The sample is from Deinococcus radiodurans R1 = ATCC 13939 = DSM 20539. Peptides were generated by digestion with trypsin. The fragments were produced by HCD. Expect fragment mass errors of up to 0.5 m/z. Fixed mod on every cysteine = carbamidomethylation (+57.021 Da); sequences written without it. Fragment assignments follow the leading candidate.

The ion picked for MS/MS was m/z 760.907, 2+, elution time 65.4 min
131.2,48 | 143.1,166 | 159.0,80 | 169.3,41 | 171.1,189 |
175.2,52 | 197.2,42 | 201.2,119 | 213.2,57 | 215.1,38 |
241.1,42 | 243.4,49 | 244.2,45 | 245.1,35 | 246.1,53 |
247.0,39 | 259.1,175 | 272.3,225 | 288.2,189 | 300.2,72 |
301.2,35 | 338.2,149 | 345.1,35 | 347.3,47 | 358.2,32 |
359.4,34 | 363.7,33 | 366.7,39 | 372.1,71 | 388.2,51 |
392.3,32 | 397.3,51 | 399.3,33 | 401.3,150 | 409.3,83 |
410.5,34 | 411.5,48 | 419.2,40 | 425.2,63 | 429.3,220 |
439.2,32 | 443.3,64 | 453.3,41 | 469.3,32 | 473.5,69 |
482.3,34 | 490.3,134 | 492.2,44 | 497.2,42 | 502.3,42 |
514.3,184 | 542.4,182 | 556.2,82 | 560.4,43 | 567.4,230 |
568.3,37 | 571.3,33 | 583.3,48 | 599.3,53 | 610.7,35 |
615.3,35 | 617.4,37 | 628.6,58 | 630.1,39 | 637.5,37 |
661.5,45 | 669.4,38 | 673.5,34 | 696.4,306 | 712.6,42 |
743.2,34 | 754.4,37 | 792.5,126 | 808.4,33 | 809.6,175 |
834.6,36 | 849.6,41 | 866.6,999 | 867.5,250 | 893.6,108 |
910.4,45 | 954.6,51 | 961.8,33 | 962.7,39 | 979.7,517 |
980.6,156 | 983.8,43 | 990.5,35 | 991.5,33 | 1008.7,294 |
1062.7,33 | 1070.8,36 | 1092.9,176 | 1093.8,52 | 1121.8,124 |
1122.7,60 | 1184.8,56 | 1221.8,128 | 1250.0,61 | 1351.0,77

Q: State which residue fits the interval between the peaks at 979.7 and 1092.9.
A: That is a gap of 113.2, so it matches leucine or isoleucine (L/I) (residue mass 113.1).

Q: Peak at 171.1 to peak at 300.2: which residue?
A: Difference 129.1, in line with glutamate (E) (residue mass 129.0).

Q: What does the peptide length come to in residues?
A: Length: 14 residues.

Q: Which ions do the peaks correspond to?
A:
ion	m/z
y8	866.6
y9	979.7
y6	696.4
y8 M+1	867.5
y5	567.4
y2 or a3	272.3
b4	429.3
b2	171.1
a5	514.3
b5	542.4
y10	1092.9
y7	809.6
y9 M+1	980.6
a4	401.3
y9^2	490.3
y11	1221.8
y7-17	792.5
y3	409.3
b3	300.2
y1	175.2
y10 M+1	1093.8
b9	954.6
b7	712.6
y9-17	962.7
b6-18	637.5
y5 M+1	568.3
y3-17	392.3

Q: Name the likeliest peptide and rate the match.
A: AVEELLGLEGTHPR - confident, 99%

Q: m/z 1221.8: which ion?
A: m/z 1221.8 is due to y11, that is, the last 11 residues (ELLGLEGTHPR), charge 1+.

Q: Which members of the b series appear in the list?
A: b2, b3, b4, b5, b7 and b9.

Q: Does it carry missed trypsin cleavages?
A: No missed cleavages.

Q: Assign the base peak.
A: The annotation at m/z 866.6 is y8, which stands for the last 8 residues (GLEGTHPR), charge 1+.